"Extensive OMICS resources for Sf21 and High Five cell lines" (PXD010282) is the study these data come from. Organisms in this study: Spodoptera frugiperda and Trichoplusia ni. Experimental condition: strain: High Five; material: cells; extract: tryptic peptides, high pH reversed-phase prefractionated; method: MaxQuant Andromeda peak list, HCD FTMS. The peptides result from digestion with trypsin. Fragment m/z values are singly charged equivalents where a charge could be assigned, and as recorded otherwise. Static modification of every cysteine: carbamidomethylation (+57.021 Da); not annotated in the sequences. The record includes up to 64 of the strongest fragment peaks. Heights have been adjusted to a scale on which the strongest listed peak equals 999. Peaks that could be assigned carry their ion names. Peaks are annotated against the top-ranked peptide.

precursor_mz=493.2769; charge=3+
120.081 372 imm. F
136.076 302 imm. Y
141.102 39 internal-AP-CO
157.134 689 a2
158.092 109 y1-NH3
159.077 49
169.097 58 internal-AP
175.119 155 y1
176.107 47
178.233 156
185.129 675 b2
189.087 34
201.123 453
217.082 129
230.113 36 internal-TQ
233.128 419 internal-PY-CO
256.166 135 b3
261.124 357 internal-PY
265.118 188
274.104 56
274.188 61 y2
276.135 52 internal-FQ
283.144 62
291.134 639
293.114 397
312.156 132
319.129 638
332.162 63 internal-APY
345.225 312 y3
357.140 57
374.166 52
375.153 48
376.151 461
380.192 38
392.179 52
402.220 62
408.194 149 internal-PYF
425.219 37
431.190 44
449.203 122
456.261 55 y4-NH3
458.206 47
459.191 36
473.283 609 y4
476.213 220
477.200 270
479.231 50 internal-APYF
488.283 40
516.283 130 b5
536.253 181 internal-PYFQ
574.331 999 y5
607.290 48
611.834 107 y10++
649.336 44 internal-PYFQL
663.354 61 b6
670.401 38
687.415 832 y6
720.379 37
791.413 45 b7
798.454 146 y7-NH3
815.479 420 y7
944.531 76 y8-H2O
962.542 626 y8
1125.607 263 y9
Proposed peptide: ALAPYFQLTQAVR
How sure: confident, 99%
Next best: none found
Modifications: none
Theoretical neutral mass: 1476.8089 Da
Explained intensity: 65%
Bond coverage: 11 of 12
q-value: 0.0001